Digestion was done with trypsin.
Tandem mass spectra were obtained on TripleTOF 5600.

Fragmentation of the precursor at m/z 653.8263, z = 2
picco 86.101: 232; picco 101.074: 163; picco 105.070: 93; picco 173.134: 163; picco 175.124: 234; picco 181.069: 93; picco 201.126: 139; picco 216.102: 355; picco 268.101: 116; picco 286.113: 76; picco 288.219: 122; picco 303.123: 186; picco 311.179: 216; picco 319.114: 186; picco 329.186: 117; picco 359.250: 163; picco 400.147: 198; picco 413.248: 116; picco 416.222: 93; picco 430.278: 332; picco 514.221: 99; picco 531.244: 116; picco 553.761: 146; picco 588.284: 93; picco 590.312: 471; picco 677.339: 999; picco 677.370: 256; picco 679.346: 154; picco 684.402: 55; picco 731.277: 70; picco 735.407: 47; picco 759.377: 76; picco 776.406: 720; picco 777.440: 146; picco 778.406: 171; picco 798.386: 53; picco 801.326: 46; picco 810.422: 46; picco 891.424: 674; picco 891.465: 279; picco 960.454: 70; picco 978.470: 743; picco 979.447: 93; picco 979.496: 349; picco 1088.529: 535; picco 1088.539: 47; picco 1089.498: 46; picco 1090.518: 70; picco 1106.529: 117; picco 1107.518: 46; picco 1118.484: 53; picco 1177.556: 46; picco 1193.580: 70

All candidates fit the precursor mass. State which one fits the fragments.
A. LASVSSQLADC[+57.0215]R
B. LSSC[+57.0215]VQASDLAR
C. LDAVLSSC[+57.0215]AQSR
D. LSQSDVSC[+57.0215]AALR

D, LSQSDVSC[+57.0215]AALR.

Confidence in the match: firm
Fragment ions:
  201.13 b2
  329.19 b3
  413.25 y4-NH3
  416.22 b4
  430.28 y4
  514.22 b5-NH3
  531.24 b5
  553.76 y10++
  588.28 y11-H2O++
  590.31 y5
  677.34 y6
  759.38 y7-NH3
  776.41 y7
  891.42 y8
  960.45 y9-H2O
  978.47 y9
  1088.53 y10-H2O
  1089.50 y10-NH3
  1106.53 y10
  1193.58 y11